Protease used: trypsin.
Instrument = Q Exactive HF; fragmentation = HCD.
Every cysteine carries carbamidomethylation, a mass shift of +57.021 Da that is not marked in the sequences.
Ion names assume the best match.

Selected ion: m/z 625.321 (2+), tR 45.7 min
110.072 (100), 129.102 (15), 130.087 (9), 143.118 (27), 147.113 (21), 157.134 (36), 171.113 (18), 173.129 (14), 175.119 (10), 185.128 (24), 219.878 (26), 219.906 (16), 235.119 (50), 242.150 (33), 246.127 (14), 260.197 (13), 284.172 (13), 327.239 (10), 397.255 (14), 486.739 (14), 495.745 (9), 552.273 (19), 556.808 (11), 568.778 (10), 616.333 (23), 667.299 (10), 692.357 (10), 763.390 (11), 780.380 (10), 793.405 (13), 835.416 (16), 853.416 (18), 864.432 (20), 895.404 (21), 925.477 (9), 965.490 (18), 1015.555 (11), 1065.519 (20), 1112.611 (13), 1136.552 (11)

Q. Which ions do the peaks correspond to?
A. 147.113 y1; 284.172 y2; 552.273 y4; 667.299 y5; 780.380 y6; 895.404 y7; 1065.519 y9; 1136.552 y10; 568.778 y10++; 185.128 b2; 242.150 b3; 129.102 y1-H2O; 130.087 y1-NH3; 495.745 y8-H2O++; 157.134 a2; 143.118 internal GL-CO; 171.113 internal GL; 110.072 immonium H

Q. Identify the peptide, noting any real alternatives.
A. LAGLDLDHMHK
Assignment confidence: 0.99
Also possible: none
Looks chimeric with: HPGSFDIVHIK (2+), giving 235.119 b2; 260.197 y2; 397.255 y3; 853.416 b8; 1015.555 y9; 1112.611 y10